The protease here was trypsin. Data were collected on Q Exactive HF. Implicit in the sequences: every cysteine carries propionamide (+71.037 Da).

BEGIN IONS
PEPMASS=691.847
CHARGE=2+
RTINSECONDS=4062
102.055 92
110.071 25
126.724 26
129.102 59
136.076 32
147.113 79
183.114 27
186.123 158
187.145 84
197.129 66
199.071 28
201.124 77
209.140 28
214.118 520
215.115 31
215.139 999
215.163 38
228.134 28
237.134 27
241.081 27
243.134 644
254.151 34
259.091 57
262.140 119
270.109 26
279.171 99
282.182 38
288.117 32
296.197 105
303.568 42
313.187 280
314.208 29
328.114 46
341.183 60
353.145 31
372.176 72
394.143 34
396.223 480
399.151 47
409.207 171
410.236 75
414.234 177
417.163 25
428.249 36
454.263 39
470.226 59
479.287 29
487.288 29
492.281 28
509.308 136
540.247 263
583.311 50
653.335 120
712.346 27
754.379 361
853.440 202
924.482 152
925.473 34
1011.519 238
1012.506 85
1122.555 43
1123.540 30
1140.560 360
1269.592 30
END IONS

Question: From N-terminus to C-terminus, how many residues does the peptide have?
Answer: The peptide has 12 residues.

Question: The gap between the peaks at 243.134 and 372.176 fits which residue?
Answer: Observed 129.042, residue mass 129.043, matched to glutamate (E).

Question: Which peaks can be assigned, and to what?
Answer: a2 215.139, b2 243.134, y6 754.379, y10 1140.560, y4 540.247, y9 1011.519, y7 853.440, y3 409.207, y8 924.482, y5 653.335, y2 262.140, internal-VTI-H2O 296.197, imm. E 102.055, y1 147.113, internal-VT 201.124, b3 372.176, y1-H2O 129.102, internal-EE 259.091, y10-H2O 1122.555, internal-MFD 394.143, internal-ESA 288.117, y10-NH3 1123.540, y11 1269.592, internal-VTI 314.208, b7-H2O 712.346, internal-VT-H2O 183.114, internal-EE-H2O 241.081, internal-ESA-H2O 270.109, internal-EESA 417.163

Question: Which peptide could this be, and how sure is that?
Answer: {"LEESAVTIMFDK": "99%"}

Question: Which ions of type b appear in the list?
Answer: b2 and b3.

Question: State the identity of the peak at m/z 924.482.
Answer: The peak at m/z 924.482 is assigned to y8, which represents the last 8 residues (AVTIMFDK), charge 1+.

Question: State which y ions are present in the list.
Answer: y1, y2, y3, y4, y5, y6, y7, y8, y9, y10 and y11.